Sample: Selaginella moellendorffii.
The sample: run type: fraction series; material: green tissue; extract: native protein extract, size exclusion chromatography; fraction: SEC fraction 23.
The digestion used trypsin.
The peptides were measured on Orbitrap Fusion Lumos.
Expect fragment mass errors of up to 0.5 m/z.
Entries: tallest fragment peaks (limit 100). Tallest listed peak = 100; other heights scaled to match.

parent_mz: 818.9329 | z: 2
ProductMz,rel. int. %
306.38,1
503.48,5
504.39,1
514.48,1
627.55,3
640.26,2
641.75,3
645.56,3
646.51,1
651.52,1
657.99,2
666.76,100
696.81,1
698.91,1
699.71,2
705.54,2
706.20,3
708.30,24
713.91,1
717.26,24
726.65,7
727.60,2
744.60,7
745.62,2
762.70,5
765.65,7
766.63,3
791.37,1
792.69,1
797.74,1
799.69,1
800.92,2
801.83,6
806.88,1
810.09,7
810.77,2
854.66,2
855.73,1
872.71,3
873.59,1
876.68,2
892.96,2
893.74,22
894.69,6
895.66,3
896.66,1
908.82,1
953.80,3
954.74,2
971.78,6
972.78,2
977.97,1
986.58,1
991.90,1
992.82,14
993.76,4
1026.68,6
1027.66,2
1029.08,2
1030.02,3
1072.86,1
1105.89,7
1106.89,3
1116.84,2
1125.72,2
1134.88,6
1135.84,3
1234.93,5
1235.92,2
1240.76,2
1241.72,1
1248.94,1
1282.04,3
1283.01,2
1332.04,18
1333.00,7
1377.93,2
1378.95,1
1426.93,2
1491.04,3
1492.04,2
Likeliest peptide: GFTPELVQVYNELK (prob. 99%)
Mods: none; Explained intensity: 78%; Backbone bonds with an ion: 10 of 13; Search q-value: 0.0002
Peak annotations: y4 at 503.48, y4 iso1 at 504.39, b6-H2O at 627.55, b6 at 645.56, b6 iso1 at 646.51, y11²⁺ or y5 at 666.76, y12-H2O²⁺ at 708.30, y12²⁺ at 717.26, b7-H2O at 726.65, b7-H2O iso1 at 727.60, b7 at 744.60, b7 iso1 at 745.62, y6 at 765.65, y6 iso1 at 766.63, parent-H2O²⁺ at 810.09, b8-H2O at 854.66, b8 at 872.71, b8 iso1 at 873.59, y7-NH3 at 876.68, y7 at 893.74, y7 iso1 at 894.69, b9-H2O at 953.80, b9 at 971.78, b9 iso1 at 972.78, y8 at 992.82, y8 iso1 at 993.76, y9 at 1105.89, b10 at 1134.88, b10 iso1 at 1135.84, y10 at 1234.93, y10 iso1 at 1235.92, y11 at 1332.04, y11 iso1 at 1333.00, b13 at 1491.04, b13 iso1 at 1492.04